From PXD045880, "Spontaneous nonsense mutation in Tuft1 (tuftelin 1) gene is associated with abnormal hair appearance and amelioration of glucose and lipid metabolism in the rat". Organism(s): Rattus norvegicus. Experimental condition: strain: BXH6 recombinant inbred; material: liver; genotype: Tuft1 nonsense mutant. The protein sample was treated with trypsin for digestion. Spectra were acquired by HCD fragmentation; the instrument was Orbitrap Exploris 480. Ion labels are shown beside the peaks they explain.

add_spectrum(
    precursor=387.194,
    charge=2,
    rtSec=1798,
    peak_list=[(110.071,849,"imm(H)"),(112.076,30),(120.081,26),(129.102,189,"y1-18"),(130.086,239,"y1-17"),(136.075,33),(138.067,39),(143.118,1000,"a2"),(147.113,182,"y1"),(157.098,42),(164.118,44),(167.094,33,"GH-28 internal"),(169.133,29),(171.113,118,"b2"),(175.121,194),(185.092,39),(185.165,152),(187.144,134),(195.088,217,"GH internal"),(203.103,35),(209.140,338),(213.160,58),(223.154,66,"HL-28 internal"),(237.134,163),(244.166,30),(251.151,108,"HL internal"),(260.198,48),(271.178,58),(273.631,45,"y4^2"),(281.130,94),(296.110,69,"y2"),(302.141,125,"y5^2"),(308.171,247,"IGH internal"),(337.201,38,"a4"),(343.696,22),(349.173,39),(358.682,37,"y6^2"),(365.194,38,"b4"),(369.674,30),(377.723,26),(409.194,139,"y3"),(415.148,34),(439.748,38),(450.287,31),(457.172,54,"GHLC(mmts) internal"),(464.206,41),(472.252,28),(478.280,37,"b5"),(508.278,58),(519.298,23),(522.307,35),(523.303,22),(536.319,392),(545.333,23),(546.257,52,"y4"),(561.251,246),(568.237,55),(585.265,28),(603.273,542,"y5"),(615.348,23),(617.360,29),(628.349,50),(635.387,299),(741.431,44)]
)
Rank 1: GIGHLC(mmts)K
Est. probability: 99%
Mods: methylthio (MMTS) blocking on C6; Formula: C32H56N10O8S2; Monoisotopic mass: 772.3724 Da; Bond coverage: 6 of 6; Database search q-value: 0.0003; Source protein: L-serine dehydratase/L-threonine deaminase (Sds, P09367); Residues: 44-50; Organism: Rattus norvegicus; Residues whose order the peaks leave open: none